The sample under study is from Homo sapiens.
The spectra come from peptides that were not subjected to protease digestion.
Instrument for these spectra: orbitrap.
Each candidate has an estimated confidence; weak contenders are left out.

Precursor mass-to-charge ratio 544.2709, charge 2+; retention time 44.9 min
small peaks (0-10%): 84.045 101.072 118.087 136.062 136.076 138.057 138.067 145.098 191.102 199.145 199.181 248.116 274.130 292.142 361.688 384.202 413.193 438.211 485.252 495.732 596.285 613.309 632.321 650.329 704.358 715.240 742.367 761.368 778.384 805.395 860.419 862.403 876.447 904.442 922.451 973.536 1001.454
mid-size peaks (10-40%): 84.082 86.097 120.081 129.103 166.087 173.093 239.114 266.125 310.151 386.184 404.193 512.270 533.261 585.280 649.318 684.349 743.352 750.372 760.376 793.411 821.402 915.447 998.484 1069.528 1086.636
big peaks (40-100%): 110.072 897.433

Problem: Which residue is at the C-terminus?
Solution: Phenylalanine (F).

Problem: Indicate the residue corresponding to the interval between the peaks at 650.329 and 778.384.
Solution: Observed 128.055, residue mass 128.059, matched to glutamine (Q).

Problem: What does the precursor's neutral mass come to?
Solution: 1086.527 Da; that is (m/z − 1.00728) times 2.

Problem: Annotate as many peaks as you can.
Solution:
84.045: Q-NH3 immonium
101.072: Q immonium
110.072: H immonium
120.081: F immonium
145.098: a2
166.087: y1
173.093: b2
239.114: int. TH
266.125: int. HQ
292.142: b3-H2O
310.151: b3
384.202: int. FVH
386.184: y3-H2O
404.193: y3
413.193: int. HQF
438.211: b4
485.252: y4-H2O
585.280: b5
632.321: y5-H2O
650.329: y5
684.349: b6
760.376: y6-H2O
761.368: y6-NH3
778.384: y6
793.411: a7
821.402: b7
897.433: y7-H2O
904.442: b8-H2O
915.447: y7
922.451: b8
998.484: y8-H2O

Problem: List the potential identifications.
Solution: ATHQFVHTF, probability 99%

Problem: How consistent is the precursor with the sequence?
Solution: Referenced to the computed m/z of 544.2696, the error is +2.4 ppm.

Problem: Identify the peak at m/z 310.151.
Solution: You are looking at b3 at m/z 310.151, which corresponds to the first 3 residues (ATH), charge 1+.

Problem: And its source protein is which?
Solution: G-protein coupled receptor-associated protein LMBRD2 (LMBRD2, Q68DH5), residues 347 to 355.

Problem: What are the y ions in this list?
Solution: y1, y3, y5, y6 and y7.